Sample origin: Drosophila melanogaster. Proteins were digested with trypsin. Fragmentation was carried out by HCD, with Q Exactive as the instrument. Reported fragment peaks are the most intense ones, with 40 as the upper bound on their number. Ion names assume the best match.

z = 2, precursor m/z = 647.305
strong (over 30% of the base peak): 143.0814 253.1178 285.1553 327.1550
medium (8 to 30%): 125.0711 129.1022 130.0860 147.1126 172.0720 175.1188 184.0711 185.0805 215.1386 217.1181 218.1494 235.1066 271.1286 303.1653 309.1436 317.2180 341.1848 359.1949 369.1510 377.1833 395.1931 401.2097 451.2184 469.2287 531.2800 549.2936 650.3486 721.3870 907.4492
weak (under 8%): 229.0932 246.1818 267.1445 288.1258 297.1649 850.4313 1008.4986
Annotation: y1 147.1126 | y2 218.1494 | y3 317.2180 | y6 650.3486 | y7 721.3870 | y8 850.4313 | y9 907.4492 | y10 1008.4986 | b3 172.0720 | b4 229.0932 | y1-H2O 129.1022 | y1-NH3 130.0860 | b6-H2O 369.1510
Peptide matches:
1. GGGGGTGEAGFEVAK	99%
Mods: none
Formula: C54H84N16O21
Calculated mass: 1292.5997 Da
Share of listed intensity explained: 23%
Backbone bonds with an ion: 10 of 14
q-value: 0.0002
Protein: Guanylate binding protein 128up (128up, P32234)
Location: 47-61
Observed mass: 1292.595 Da
Stretches of unproven order: G10-E12